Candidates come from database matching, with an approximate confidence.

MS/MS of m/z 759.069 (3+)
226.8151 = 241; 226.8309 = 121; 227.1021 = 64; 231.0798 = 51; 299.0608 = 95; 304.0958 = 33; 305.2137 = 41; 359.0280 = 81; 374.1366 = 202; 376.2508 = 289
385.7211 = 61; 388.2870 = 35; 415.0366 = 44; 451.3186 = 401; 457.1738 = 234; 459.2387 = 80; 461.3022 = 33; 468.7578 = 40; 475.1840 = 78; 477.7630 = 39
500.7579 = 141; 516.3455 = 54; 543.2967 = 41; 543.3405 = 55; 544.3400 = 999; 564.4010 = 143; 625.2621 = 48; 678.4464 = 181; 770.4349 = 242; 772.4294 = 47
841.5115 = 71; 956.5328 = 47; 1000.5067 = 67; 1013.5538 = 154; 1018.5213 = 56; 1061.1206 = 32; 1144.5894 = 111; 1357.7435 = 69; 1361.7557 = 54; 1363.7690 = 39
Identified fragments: 227.1021 int. PE, 304.0958 int. MGD, 305.2137 whole tag, 374.1366 int. PEM(+15.99), 376.2508 b1, 451.3186 y1, 475.1840 int. PEM(+15.99)T, 516.3455 a3, 544.3400 b3, 564.4010 y2, 678.4464 y3, 770.4349 b5, 841.5115 y4, 956.5328 y5, 1000.5067 b7-H2O, 1013.5538 y6, 1018.5213 b7, 1144.5894 y7
Possible identities: {"(+304.21)-APAPEM(+15.99)TIMGDYNLK(+304.21)": "99%"}
Modified residues: a TMTpro tag on the N-terminus, oxidation on M6 and a TMTpro tag on K15
Bonds covered: 11 of 14
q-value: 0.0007
Measured neutral mass: 2274.185 Da

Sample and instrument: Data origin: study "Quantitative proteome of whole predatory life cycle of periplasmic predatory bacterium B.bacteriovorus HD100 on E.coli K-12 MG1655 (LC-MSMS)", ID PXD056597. In terms of species, the sample is from Bdellovibrio bacteriovorus HD100. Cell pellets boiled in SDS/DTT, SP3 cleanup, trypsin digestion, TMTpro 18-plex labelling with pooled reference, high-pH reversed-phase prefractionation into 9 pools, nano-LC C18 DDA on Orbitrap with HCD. The sample: strain: HD100 and K-12 MG1655; material: cell pellet; genotype: wild type; medium: Ca/HEPES buffer. Digestion: trypsin. Data were collected on Orbitrap Fusion Lumos.